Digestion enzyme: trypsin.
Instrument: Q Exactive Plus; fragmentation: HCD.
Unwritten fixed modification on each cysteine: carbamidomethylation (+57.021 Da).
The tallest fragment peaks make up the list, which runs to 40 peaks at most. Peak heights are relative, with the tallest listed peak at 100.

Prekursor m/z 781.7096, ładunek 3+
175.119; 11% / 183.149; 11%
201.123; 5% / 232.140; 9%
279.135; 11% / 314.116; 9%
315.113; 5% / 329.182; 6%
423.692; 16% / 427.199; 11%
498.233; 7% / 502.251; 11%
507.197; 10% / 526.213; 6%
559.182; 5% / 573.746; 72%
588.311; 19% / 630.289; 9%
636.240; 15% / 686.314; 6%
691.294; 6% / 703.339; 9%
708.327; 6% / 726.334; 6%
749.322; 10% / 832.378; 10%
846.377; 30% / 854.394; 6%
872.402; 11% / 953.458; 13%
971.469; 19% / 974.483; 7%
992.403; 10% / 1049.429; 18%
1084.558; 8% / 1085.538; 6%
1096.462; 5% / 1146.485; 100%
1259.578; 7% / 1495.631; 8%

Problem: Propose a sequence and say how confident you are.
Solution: EDEGLSLQVLLPGCEDGNLER
Conf.: almost certain
Lower-ranked matches: none close

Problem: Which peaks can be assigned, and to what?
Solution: 175.119 [y1], 588.311 [y5], 703.339 [y6], 832.378 [y7], 992.403 [y8], 1049.429 [y9], 1146.485 [y10], 573.746 [y10^2], 1259.578 [y11], 630.289 [y11^2], 872.402 [b8], 971.469 [b9], 1084.558 [b10], 686.314 [y6-17], 526.213 [b5-18], 726.334 [b7-18], 854.394 [b8-18], 953.458 [b9-18], 201.123 [LS internal], 315.113 [PGC internal], 329.182 [SLQ internal], 559.182 [PGCED internal]

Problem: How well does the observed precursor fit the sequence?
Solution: The error is +0.4 ppm, given a calculated m/z of 781.7093.

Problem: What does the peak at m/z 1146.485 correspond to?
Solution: Identity of m/z 1146.485: y10 - the last 10 residues (PGCEDGNLER), charge 1+.

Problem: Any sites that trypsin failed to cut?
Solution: No missed cleavages.

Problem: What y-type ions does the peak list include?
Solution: y1, y5, y6, y7, y8, y9, y10 and y11.